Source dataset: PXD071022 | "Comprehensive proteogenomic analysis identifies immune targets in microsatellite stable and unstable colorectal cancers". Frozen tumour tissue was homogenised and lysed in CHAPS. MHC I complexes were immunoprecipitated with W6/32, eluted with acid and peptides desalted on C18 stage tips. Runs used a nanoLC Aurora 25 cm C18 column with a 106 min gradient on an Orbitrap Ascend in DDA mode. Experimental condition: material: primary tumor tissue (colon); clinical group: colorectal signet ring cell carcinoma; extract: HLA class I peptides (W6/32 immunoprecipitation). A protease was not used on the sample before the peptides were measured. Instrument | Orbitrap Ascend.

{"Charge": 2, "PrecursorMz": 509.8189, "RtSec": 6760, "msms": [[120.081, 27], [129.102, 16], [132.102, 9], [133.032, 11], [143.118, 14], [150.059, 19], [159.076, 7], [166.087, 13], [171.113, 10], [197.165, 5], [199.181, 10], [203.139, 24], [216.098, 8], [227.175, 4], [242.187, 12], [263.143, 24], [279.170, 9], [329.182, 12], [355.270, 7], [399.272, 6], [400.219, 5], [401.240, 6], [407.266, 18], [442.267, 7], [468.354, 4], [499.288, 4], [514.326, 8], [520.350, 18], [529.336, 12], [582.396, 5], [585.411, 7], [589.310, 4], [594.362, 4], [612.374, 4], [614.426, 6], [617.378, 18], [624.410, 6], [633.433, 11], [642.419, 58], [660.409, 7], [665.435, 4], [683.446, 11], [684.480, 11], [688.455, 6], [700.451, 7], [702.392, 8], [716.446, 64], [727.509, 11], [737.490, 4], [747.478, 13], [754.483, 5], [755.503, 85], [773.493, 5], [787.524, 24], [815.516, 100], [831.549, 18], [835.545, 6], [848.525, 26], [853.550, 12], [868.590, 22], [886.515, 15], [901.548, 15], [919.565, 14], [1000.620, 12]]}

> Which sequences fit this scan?
VATNLLKLF
Probability: 99%

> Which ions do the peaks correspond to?
imm(F) (120.081), y7 (848.525), y4 (520.350), y3 (407.266), y8-H2O (901.548), a2 (143.118), y8 (919.565), y6 (747.478), y1 (166.087), internal TNL (329.182), b8 (853.550), y5 (633.433), b2 (171.113), y2 (279.170), internal LLK (355.270), internal TNLL (442.267), b8-H2O (835.545), internal ATNL (400.219), b6 (612.374), internal LLKL (468.354), b5 (499.288), b6-H2O (594.362)
Looks chimeric with: DAFVRLIAL (2+), giving y1 (132.102), y2 (203.139), y5 (585.411), b5 (589.310), y6 (684.480), b6 (702.392), y7 (831.549), b8 (886.515)